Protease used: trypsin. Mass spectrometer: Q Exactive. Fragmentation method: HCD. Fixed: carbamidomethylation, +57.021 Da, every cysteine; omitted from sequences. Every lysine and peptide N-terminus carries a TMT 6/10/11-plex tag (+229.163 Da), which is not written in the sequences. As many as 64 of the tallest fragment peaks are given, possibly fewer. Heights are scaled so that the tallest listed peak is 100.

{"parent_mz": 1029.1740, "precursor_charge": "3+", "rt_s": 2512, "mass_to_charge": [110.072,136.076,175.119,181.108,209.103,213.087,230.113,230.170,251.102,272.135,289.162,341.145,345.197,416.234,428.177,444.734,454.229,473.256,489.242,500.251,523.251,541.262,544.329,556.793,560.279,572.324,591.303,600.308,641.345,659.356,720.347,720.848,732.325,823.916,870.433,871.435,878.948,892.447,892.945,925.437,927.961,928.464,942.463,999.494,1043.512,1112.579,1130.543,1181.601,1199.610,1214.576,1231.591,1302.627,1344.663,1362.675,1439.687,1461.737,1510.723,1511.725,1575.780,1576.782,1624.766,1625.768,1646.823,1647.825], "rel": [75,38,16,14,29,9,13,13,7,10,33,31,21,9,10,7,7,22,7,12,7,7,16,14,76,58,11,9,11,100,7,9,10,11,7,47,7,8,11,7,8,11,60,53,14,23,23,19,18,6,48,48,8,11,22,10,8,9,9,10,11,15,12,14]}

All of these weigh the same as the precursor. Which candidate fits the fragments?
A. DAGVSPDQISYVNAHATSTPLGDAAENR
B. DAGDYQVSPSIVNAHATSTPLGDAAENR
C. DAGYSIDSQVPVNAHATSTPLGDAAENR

Pick A, DAGVSPDQISYVNAHATSTPLGDAAENR. Series b and y, matched ions: 29 for A, 23 for B and 23 for C.

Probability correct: 0.99
Labelled peaks:
imm H 110.072
imm Y 136.076
y1 175.119
AH-28 internal 181.108
AH internal 209.103
PD internal 213.087
cleaved tag 230.170
SY internal 251.102
y2-17 272.135
y2 289.162
PDQ internal 341.145
b1 345.197
b2 416.234
SPDQ internal 428.177
PDQI internal 454.229
b3 473.256
y4 489.242
PDQIS internal 541.262
a4 544.329
y5 560.279
b4 572.324
b5-18 641.345
b5 659.356
y14^2+ 720.347
y14^2+ iso1 720.848
y7 732.325
b7 871.435
b15^2+ 892.447
b15^2+ iso1 892.945
y9-17 925.437
b16^2+ 927.961
b16^2+ iso1 928.464
y9 942.463
b8 999.494
y10 1043.512
b9 1112.579
y11 1130.543
b10-18 1181.601
b10 1199.610
y12 1231.591
y13 1302.627
b11-18 1344.663
b11 1362.675
y14 1439.687
b12 1461.737
y15 1510.723
y15 iso1 1511.725
b13 1575.780
b13 iso1 1576.782
y16 1624.766
y16 iso1 1625.768
b14 1646.823
b14 iso1 1647.825